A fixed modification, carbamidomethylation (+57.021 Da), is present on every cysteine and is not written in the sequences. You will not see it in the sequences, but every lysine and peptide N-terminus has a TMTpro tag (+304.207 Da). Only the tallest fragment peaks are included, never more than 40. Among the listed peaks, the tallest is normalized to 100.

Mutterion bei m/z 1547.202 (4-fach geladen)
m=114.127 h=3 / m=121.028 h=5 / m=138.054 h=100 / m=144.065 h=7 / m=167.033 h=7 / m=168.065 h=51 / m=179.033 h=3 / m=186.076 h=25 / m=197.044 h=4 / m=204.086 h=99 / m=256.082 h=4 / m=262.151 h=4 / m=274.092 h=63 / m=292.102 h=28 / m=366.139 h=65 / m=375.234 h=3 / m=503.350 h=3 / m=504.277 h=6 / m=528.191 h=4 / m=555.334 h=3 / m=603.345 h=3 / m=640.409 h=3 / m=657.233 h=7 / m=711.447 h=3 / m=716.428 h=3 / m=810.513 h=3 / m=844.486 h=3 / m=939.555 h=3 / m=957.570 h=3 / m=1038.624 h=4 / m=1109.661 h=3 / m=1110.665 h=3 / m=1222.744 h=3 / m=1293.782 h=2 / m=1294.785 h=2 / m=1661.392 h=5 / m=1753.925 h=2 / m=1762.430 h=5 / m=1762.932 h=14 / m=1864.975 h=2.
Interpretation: unknown

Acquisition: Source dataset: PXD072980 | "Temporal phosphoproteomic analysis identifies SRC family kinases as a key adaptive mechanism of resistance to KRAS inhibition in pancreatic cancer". In terms of species, the sample is from Homo sapiens. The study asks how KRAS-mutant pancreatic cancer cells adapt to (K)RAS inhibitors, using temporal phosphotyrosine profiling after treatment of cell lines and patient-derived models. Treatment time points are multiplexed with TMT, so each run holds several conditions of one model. The proteins had been digested by trypsin. The mass spectrometer used was Orbitrap Exploris 480, with HCD as the fragmentation method.